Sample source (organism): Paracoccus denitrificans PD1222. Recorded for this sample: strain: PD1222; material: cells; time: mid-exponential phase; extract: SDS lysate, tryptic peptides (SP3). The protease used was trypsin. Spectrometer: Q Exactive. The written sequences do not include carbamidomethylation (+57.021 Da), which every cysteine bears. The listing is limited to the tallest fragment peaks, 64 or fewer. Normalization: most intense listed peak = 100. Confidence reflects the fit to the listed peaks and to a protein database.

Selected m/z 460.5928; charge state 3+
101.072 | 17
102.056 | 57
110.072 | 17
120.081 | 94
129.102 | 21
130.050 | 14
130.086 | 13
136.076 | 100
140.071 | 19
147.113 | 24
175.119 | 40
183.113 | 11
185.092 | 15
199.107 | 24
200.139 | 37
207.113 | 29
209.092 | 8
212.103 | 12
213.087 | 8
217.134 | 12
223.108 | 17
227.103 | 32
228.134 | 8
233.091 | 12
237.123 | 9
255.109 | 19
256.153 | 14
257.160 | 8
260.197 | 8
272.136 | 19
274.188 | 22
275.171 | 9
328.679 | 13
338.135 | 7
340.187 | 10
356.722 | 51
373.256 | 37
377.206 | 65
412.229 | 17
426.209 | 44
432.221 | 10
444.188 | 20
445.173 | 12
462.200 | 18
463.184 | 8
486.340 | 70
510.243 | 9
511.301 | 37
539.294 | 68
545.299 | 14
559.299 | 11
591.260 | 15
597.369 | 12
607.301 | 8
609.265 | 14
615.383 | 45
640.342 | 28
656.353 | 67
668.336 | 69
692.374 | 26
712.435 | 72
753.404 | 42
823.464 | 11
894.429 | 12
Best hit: DRPGIEPELVVR
Match confidence: 0.99
Alternatives: none
Mods: none | Molecular formula: C60H102N18O19 | Precursor error: -0.2 ppm | Share of listed intensity explained: 43% | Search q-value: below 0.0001 | Protein match: UspA domain protein (Pden_0532, A1AZF0) | Protein positions: 74-85 | Species: Paracoccus denitrificans | Residues the ladder does not order: D1-R2, P3-G4
Identified fragments:
  175.119 y1
  274.188 y2
  373.256 y3
  486.340 y4
  615.383 y5
  712.435 y6
  356.722 y6^2+
  272.136 b2
  426.209 b4
  539.294 b5
  668.336 b6
  894.429 b8
  257.160 y2-NH3
  597.369 y5-H2O
  823.464 y7-H2O
  255.109 b2-NH3
  511.301 a5
  640.342 a6
  340.187 int IEP
  102.056 immonium E